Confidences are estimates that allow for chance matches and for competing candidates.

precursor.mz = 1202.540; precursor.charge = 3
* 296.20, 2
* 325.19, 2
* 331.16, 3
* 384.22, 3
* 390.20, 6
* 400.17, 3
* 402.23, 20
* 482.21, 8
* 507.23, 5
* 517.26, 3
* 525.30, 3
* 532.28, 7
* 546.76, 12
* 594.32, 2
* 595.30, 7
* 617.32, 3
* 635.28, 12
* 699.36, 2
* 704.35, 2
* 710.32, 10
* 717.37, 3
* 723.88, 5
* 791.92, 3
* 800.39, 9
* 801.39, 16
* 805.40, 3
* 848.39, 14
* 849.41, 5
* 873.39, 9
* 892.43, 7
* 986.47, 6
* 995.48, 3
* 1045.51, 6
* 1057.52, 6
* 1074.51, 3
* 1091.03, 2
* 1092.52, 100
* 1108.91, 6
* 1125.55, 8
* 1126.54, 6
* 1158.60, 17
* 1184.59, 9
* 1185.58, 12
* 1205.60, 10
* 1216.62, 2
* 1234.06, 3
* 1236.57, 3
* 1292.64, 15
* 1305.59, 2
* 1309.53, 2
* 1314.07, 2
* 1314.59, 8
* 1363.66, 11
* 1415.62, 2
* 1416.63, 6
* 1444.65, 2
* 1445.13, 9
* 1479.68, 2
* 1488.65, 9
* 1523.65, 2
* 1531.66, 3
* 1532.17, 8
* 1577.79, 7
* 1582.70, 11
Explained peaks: y5 = 507.23, y7 = 635.28, y10 = 848.39, y11 = 995.48, y12 = 1092.52, y12++ = 546.76, y13 = 1205.60, y14 = 1292.64, y15 = 1363.66, y17 = 1577.79, y22++ = 1091.03, y26++ = 1314.59, y28++ = 1416.63, y29++ = 1445.13, y30++ = 1488.65, y31++ = 1532.17, y32++ = 1582.70, b7 = 717.37, y12-H2O = 1074.51, y26-H2O++ = 1305.59, y31-NH3++ = 1523.65, b3-H2O = 296.20, b5-H2O = 525.30, b7-H2O = 699.36, internal TQT = 331.16
First choice: VLTQTSSGGFC(cam)GN(deam)DGFMHMTLASLPFGGVGASGMGR
Reliability: strong
Next best: none in contention
Mods: carbamidomethylation on C11 and deamidation on N13
Molecular formula: C153H237N43O50S4
Monoisotopic mass: 3604.6207 Da
Intensity explained: 53%
Cleavages seen: 16 of 35
Protein's organism: Homo sapiens
Residues the ladder does not order: V1-Q4, G9-F10, C11-D14, G15-M19, T20-L21, G27-V29, G30-A31, S32-R36

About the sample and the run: The sample comes from Homo sapiens. Experimental condition: material: glioblastoma cell line cells. Frag. method: HCD.